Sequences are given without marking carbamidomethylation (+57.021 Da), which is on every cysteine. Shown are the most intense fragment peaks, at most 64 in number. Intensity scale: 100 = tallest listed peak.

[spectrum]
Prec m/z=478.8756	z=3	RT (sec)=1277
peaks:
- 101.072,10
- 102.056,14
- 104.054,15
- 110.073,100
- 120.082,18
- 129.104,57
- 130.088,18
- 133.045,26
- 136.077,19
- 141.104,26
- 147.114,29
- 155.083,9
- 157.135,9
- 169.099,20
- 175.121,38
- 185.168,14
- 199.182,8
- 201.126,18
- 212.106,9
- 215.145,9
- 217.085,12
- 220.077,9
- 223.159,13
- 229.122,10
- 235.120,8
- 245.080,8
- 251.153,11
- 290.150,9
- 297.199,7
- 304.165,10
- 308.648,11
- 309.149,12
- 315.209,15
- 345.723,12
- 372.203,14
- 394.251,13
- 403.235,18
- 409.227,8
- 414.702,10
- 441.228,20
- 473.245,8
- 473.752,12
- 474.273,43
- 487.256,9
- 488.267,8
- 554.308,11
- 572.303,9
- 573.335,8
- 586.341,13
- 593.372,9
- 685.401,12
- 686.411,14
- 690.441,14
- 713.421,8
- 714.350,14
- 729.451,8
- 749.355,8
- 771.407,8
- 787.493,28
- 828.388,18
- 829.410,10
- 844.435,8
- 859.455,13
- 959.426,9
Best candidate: CSDLMNCLHER
Estimated probability: 95%
Modified residues: only the fixed ones; Chemical formula: C55H91N19O20S3; Backbone bonds with an ion: 7 of 10; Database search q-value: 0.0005; Protein: Protein kinase C and casein kinase substrate in neurons protein 2 (PACSIN2, Q9UNF0); Location: 38-48; Taxon: Homo sapiens; Neutral mass: 1433.605 Da; Residues whose order the peaks leave open: C1-L4
What each peak is:
m/z 102.056: immonium E
m/z 104.054: immonium M
m/z 110.073: immonium H
m/z 133.045: a_1
m/z 175.121: y_1
m/z 220.077: a_2
m/z 304.165: y_2
m/z 414.702: y_6^2
m/z 441.228: y_3
m/z 554.308: y_4
m/z 714.350: y_5
m/z 828.388: y_6
m/z 959.426: y_7

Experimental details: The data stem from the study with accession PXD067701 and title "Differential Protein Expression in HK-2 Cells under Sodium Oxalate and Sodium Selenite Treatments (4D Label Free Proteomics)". In terms of species, the sample is from Homo sapiens. Experimental condition: strain: HK-2; material: cells. The digest was prepared with trypsin. Instrument: Q Exactive (fragmentation by HCD).